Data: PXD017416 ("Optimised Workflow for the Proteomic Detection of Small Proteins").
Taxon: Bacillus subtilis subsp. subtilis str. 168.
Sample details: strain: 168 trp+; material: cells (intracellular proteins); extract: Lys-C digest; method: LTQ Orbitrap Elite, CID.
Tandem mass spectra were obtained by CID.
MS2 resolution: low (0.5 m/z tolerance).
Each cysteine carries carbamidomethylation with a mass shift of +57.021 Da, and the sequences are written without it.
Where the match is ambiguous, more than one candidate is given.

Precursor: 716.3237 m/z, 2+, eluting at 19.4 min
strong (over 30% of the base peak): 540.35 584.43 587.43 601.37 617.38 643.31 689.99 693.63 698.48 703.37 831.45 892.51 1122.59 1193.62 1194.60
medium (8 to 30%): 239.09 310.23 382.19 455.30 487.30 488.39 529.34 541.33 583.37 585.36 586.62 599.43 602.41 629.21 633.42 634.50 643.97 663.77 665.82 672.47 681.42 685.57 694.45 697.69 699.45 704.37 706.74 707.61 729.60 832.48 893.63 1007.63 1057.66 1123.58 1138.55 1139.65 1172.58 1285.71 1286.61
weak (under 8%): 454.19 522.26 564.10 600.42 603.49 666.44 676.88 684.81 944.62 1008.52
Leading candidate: THADDYKPEDLQ (confidence 0.99)
Precursor error: +1.0 ppm
Bonds covered: 10 of 11
Protein match: Protein hit (hit, O07513)
Precursor neutral mass: 1430.633 Da
Cleavage: one end was not made by the enzyme
Marked peaks: b2 (239.09) | b3 (310.23) | y4-NH3 (487.30) | b5-H2O (522.26) | b9^2 (529.34) | b5 (540.35) | b5 isotope (541.33) | y5-H2O (583.37) | y5 (601.37) | y5 isotope (602.41) | b11^2 (643.31) | y11^2 (665.82) | b6 (703.37) | b6 isotope (704.37) | precursor-H2O^2 (707.61) | y6 (729.60) | b7 (831.45) | b7 isotope (832.48) | y7 (892.51) | y7 isotope (893.63) | y8 (1007.63) | y8 isotope (1008.52) | b9 (1057.66) | y9 (1122.59) | y9 isotope (1123.58) | b10 (1172.58) | y10 (1193.62) | y10 isotope (1194.60) | b11 (1285.71) | b11 isotope (1286.61)